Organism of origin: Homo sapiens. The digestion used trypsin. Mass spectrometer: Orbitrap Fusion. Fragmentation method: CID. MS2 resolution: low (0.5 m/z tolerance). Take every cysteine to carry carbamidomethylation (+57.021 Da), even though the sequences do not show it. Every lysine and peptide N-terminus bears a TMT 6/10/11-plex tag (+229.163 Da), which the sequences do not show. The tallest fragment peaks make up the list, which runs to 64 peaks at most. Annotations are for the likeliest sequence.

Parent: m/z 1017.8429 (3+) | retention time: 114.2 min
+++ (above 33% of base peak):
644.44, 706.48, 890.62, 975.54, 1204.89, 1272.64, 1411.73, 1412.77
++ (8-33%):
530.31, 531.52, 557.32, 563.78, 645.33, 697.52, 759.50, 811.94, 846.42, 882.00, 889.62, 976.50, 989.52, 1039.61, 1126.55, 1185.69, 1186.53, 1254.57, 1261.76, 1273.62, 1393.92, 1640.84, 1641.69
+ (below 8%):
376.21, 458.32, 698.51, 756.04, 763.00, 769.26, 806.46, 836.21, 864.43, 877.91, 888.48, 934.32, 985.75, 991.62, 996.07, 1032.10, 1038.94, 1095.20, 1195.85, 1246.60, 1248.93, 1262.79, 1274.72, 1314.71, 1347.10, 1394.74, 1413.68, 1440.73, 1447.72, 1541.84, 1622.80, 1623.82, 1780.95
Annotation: 376.21 (y1+); 530.31 (y3+); 644.44 (y4+); 759.50 (y5+); 888.48 (y6+); 989.52 (y7+); 1126.55 (y8+); 563.78 (y8++); 1314.71 (y10+); 1411.73 (y11+); 706.48 (y11++); 756.04 (y12++); 806.46 (y13++); 890.62 (y15++); 1038.94 (y18++); 1347.10 (y23++); 458.32 (b2+); 557.32 (b3+); 846.42 (b5+); 975.54 (b6+); 1185.69 (b8+); 1272.64 (b9+); 1440.73 (b11+); 1541.84 (b12+); 1640.84 (b13+); 1032.10 (b17++); 1204.89 (b20++); 1261.76 (b21++); 1254.57 (b9-H2O+); 1622.80 (b13-H2O+); 811.94 (b13-H2O++); 645.33 (y4+ 13C); 976.50 (b6+ 13C); 1186.53 (b8+ 13C); 1273.62 (b9+ 13C); 1412.77 (y11+ 13C); 1623.82 (b13-H2O+ 13C); 1641.69 (b13+ 13C)
Proposed peptide: EVVCEEPLSPATVPGMHTEDNPGK [99%]
Formula: C125[13C]8H213N31[15N]2O44S2; Theoretical neutral mass: 3050.5095 Da; Share of listed intensity explained: 80%; Taxon: Homo sapiens; Precursor neutral mass: 3050.507 Da; Order not shown by the fragments: C4-E5, P7-L8, P10-A11, G15-M16, P22-G23